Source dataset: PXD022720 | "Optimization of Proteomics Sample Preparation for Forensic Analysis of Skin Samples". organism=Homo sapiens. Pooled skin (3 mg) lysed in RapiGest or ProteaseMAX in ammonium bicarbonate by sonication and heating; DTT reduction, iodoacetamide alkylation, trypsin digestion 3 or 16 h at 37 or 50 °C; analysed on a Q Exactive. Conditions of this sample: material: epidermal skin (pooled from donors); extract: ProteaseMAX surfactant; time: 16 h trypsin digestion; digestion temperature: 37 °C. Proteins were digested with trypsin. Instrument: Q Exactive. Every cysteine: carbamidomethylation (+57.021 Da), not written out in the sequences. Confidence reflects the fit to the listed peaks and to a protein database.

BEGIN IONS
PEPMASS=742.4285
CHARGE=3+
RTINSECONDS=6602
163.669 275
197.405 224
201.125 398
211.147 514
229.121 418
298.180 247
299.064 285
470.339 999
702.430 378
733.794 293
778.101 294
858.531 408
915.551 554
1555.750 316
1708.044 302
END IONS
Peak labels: 470.339: y4, 702.430: y6 +MT, 915.551: y9 +GGV, 229.121: b2 +LD, 201.125: a2
Sequences that fit:
1) LDVTPLSLGIETAGGVMTPLIK | 0.60